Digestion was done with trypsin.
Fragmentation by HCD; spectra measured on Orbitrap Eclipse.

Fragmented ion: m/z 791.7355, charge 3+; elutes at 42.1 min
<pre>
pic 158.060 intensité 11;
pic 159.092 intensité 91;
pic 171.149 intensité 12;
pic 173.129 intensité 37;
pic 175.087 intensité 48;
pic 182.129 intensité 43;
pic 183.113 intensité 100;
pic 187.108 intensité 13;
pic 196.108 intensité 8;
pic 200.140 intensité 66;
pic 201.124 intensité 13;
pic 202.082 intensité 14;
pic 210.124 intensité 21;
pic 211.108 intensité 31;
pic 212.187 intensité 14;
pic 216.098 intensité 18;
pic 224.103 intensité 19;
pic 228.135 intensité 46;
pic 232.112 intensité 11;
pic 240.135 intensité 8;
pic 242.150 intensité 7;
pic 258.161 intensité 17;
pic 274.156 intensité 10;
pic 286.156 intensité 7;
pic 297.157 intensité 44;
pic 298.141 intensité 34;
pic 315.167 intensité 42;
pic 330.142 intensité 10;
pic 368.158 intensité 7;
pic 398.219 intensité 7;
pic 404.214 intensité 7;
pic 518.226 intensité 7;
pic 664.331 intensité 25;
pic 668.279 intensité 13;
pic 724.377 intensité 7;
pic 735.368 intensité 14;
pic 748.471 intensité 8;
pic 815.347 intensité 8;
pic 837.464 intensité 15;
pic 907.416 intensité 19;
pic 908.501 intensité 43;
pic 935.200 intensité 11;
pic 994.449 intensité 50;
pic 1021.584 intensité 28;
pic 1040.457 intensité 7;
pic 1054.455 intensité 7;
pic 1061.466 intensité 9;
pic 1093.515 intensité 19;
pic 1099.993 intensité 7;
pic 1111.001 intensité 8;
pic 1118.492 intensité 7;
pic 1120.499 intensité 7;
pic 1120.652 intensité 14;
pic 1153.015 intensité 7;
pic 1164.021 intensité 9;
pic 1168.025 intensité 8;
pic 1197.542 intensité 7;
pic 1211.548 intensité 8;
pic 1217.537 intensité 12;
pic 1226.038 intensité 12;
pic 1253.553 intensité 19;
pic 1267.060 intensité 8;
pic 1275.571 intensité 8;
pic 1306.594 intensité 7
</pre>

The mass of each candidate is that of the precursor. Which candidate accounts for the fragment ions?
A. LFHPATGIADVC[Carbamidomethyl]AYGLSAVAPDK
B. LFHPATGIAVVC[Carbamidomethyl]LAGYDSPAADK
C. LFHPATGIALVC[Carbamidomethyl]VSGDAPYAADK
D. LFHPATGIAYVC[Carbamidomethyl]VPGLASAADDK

Answer C: LFHPATGIALVC[Carbamidomethyl]VSGDAPYAADK. The number of matched b and y ions is 4 for A, 6 for B, 13 for C and 4 for D.

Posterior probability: 0.99
Labelled peaks:
mz,ion
404.214,y(4)
664.331,y(6)
735.368,y(7)
907.416,y(9)
994.449,y(10)
1093.515,y(11)
1253.553,y(12)
398.219,b(3)
724.377,b(7)
837.464,b(8)
908.501,b(9)
1021.584,b(10)
1120.652,b(11)
315.167,y(3)-H2O
242.150,GIA internal
518.226,PYAAD internal